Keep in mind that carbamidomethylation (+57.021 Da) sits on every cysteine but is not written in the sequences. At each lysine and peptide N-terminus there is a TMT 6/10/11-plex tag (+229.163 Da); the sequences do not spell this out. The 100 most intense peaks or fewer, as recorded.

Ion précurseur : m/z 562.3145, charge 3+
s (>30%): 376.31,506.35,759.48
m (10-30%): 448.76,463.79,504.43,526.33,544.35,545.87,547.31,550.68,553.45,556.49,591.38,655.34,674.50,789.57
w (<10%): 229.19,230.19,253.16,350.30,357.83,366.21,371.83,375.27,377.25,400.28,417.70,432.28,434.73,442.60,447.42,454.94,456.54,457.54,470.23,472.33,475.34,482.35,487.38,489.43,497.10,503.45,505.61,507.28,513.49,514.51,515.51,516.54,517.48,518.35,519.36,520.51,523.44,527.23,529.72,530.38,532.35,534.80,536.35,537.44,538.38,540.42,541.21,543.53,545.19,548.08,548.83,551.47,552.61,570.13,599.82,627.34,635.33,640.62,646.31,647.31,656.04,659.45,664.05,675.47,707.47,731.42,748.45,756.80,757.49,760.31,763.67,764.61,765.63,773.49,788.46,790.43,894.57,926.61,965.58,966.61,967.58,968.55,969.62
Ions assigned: 376.31: y1, 504.43: y2, 674.50: y4, 789.57: y5, 926.61: y6, 463.79: y6^2+, 520.51: y7^2+, 432.28: b2, 547.31: b3, 646.31: b4, 759.48: b5, 448.76: b6^2+, 506.35: b7^2+, 591.38: b9^2+, 655.34: b10^2+, 487.38: y2-NH3, 544.35: y3-NH3, 556.49: parent-H2O^3+, 377.25: y1 isotope, 505.61: y2 isotope, 545.19: y3-NH3 isotope, 647.31: b4 isotope, 675.47: y4 isotope, 760.31: b5 isotope, 790.43: y5 isotope
Candidates: {"SDDVLHDLGQK": "firm, 99%"}
Calculated mass: 1683.9197 Da
Matched intensity: 59%
Backbone bonds with an ion: 8 of 10
Taxon: Homo sapiens
Stretches of unproven order: S1-D2, L8-G9

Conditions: organism=Homo sapiens. Sample details: run type: fraction series; strain: Jurkat; material: cells; health: T-cell acute lymphoblastic leukemia cell line; time: 4 hours; tmt channels: vehicle (DMSO) x3, ALV1 1 µM, ALV2 1 µM; fraction: 17. Cleaved with trypsin. Fragmentation by CID; spectra measured on Orbitrap Fusion Lumos. Fragments were measured at unit resolution, so match them within 0.5 m/z.